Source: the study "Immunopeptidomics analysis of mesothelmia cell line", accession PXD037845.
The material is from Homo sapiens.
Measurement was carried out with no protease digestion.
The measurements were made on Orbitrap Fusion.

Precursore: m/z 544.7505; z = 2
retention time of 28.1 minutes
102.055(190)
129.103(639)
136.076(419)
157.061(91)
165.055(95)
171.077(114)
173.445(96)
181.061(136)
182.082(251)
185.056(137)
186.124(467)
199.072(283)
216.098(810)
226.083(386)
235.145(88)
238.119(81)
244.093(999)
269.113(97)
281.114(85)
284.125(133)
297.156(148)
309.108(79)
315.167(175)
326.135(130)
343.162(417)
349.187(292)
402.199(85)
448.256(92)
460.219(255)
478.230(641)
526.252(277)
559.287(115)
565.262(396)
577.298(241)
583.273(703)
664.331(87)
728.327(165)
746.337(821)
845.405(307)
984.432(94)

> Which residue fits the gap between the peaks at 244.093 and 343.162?
A difference of 99.069 is observed; it matches valine (V), residue mass 99.068.

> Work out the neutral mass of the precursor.
Taking the proton mass 1.00728 off the m/z and then multiplying by 2 gives 1087.486 Da.

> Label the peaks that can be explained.
182.082 y1 +Y, 269.113 y2 +S, 526.252 y4 +KE, 583.273 y5 +G, 746.337 y6 +Y, 845.405 y7 +V, 244.093 b2 +NE, 343.162 b3 +V, 565.262 y5-H2O, 728.327 y6-H2O, 226.083 b2-H2O, 326.135 b3-NH3, 216.098 a2, 315.167 a3, 186.124 GK internal, 349.187 YGK internal, 402.199 GKES internal, 448.256 VYGK internal, 478.230 YGKE internal, 102.055 Imm-E, 136.076 Imm-Y

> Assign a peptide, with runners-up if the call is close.
NEVYGKESY (99%)

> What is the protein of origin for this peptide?
Adhesion G-protein coupled receptor G6 (ADGRG6, Q86SQ4), residues 996 to 1004.

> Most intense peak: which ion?
m/z 244.093 is assigned as b2, that is, the first 2 residues (NE), charge 1+.

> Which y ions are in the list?
y1, y2, y4, y5, y6 and y7.